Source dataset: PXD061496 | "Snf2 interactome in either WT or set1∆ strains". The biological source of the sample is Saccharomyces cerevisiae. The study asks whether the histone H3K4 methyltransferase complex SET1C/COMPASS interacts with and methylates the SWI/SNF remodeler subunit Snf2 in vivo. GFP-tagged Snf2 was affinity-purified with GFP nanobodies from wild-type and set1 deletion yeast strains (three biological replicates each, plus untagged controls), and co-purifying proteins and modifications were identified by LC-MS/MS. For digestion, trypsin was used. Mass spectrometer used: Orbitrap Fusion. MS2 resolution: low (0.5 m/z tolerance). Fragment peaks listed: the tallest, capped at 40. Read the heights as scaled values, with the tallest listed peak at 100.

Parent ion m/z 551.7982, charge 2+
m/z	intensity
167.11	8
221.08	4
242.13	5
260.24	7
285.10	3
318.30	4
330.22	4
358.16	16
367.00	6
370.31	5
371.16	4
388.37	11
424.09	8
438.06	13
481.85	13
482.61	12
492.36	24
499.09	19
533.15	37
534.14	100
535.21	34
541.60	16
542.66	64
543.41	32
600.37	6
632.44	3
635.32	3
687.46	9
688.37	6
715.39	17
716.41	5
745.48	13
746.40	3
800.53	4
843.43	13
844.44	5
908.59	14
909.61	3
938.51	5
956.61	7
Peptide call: (+57.02)-HYLEDKLK (confidence 0.50); H(+57.02)YLEDKLK (confidence 0.40)
Protein: SWI/SNF chromatin-remodeling complex subunit SNF5 (SNF5, P18480)
Taxon: Saccharomyces cerevisiae
Fragment matches (first sequence):
167.11	8	a1
221.08	4	?
242.13	5	?
260.24	7	y2
285.10	3	?
318.30	4	?
330.22	4	a2
358.16	16	b2
367.00	6	?
370.31	5	y3-H2O
371.16	4	?
388.37	11	y3
424.09	8	?
438.06	13	?
481.85	13	?
482.61	12	?
492.36	24	?
499.09	19	?
533.15	37	?
534.14	100	?
535.21	34	?
541.60	16	?
542.66	64	p-H2O++
543.41	32	?
600.37	6	b4
632.44	3	y5
635.32	3	?
687.46	9	?
688.37	6	?
715.39	17	b5
716.41	5	b5 iso1
745.48	13	y6
746.40	3	y6 iso1
800.53	4	?
843.43	13	b6
844.44	5	b6 iso1
908.59	14	y7
909.61	3	y7 iso1
938.51	5	b7-H2O
956.61	7	b7